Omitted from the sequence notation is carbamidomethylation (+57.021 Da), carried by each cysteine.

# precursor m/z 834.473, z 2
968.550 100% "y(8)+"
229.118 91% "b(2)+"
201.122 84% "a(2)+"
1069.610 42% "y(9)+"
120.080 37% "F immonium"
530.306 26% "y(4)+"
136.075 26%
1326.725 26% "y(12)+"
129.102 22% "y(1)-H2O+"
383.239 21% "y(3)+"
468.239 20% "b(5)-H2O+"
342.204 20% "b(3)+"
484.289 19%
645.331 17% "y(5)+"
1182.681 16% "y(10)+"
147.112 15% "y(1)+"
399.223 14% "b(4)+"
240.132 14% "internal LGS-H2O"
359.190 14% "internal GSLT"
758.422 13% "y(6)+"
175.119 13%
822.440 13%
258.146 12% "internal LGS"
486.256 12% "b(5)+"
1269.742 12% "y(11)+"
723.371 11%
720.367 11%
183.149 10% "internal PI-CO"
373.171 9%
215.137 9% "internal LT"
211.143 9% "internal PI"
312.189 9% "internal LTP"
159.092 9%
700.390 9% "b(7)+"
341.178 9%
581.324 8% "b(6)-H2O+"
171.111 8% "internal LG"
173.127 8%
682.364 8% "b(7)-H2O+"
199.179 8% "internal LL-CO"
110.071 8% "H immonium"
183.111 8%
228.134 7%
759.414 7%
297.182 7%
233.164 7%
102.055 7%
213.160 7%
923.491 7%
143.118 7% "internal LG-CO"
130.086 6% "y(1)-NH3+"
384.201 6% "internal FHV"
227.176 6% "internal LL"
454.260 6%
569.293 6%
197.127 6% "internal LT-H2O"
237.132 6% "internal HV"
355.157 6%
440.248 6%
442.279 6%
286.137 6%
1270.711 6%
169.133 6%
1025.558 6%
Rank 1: DLLGSLTPILDFHVK
Assignment confidence: firm
Modified residues: none

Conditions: In terms of species, the sample is from Arabidopsis thaliana. The study asks how heat stress changes the nuclear proteome of Arabidopsis seedlings. Nuclei were isolated from 15-day-old Col-0 seedlings at 22 °C, after 37 °C for 4 h or 24 h, and after 24 h recovery at 22 °C, with three biological replicates each, and analysed by label-free quantification. The peptides come from proteins digested with trypsin. The measurements were made on Q Exactive Plus.